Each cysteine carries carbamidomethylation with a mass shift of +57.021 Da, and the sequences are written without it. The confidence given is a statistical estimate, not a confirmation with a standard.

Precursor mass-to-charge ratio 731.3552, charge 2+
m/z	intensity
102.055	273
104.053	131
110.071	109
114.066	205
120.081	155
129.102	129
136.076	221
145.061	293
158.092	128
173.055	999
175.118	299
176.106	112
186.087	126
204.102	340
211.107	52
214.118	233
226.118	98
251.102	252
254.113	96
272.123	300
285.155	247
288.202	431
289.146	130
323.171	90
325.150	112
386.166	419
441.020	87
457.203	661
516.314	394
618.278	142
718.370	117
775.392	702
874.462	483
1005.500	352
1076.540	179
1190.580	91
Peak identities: {"175.118": "y1", "288.202": "y2", "516.314": "y4", "718.370": "y6", "775.392": "y7", "874.462": "y8", "1005.500": "y9", "1076.540": "y10", "1190.580": "y11", "173.055": "b1", "272.123": "b2", "386.166": "b3", "457.203": "b4", "158.092": "y1-NH3", "254.113": "b2-H2O", "145.061": "a1", "186.087": "internal NA", "214.118": "internal VN", "285.155": "internal VNA", "102.055": "imm E", "104.053": "imm M"}
Candidate sequences: {"[+43.0058]-EVNAMVGSDVELR": "strong"}
Mods: carbamylation on the N-terminus | Elemental formula: C59H100N18O23S | Precursor error: +2.0 ppm | Explained intensity: 76% | Bond coverage: 10 of 12 | Measured neutral mass: 1460.696 Da

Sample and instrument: The sample was taken from Rattus norvegicus. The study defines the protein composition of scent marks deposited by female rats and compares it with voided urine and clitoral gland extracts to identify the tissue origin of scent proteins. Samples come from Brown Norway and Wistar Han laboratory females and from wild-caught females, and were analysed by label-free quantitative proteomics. Proteins were subjected to digestion with trypsin.